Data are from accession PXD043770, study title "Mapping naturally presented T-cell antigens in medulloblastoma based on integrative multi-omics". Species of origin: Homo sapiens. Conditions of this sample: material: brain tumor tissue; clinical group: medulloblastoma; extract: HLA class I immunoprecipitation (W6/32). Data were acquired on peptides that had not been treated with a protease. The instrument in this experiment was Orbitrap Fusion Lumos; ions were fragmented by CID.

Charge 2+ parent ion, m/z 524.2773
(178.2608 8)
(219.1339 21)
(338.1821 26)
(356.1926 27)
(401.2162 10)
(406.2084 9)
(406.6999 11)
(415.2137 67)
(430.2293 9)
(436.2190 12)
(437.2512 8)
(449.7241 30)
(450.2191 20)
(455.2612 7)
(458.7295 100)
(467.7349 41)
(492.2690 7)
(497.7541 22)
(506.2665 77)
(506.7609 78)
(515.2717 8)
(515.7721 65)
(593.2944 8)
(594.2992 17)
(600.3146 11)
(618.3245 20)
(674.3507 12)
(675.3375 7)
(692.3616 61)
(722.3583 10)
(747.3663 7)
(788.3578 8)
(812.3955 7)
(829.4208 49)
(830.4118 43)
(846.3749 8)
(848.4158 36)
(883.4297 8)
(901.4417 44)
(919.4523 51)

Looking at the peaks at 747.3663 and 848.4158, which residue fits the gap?
The two peaks differ by 101.0495; this matches threonine (T), residue mass 101.0477.

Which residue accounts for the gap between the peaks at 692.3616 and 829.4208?
The spacing comes out at 137.0592. That corresponds to histidine (H), residue mass 137.0589.

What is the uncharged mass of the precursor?
It is 1046.540 Da, since (m/z − 1.00728) × 2 gives that value.

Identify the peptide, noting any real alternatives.
KATEYVHSL, probability 0.99

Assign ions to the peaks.
y2 219.1339, y3-H2O 338.1821, y3 356.1926, b7-H2O++ 406.2084, b7-NH3++ 406.6999, b7++ 415.2137, b4 430.2293, y4-H2O 437.2512, b8-H2O++ 449.7241, b8-NH3++ 450.2191, y4 455.2612, b8++ 458.7295, p-H2O++ 515.2717, b5 593.2944, y5-H2O 600.3146, y5 618.3245, b6-H2O 674.3507, b6-NH3 675.3375, b6 692.3616, y6 747.3663, b7-NH3 812.3955, b7 829.4208, y7-H2O 830.4118, y7 848.4158, y8-H2O 901.4417, y8 919.4523

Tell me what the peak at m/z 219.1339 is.
The peak at m/z 219.1339 comes from y2, that is, the last 2 residues (SL), charge 1+.

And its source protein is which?
N-myc proto-oncogene protein (MYCN, P04198), residues 425 to 433.

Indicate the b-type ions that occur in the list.
b4, b5, b6, b7 and b8.